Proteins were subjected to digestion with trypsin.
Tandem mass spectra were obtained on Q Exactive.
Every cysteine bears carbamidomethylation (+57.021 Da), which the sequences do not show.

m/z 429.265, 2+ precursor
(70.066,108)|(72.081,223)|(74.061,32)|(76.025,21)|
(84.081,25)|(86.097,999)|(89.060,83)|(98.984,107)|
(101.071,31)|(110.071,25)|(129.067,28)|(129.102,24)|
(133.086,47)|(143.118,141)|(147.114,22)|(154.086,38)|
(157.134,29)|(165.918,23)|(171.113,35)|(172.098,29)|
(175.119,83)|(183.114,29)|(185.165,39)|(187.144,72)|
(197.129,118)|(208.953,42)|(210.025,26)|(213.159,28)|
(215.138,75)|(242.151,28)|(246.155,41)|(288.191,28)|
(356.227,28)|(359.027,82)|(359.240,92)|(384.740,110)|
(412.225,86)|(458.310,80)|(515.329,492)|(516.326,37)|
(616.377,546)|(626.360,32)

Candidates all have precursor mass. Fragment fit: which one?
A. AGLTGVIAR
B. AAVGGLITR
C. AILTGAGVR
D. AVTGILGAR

Best fit: A

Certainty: 0.99
Peak annotations: 72.081 immonium V, 74.061 immonium T, 86.097 immonium L/I, 101.071 a2, 129.067 b2, 143.118 internal GL-CO, 171.113 internal GL, 175.119 y1, 185.165 internal VI-CO, 187.144 internal LT-CO, 197.129 internal LT-H2O, 213.159 internal VI, 215.138 internal LT, 242.151 b3, 246.155 y2, 356.227 y7-H2O 2+, 359.240 y3, 384.740 y8-H2O 2+, 458.310 y4, 515.329 y5, 616.377 y6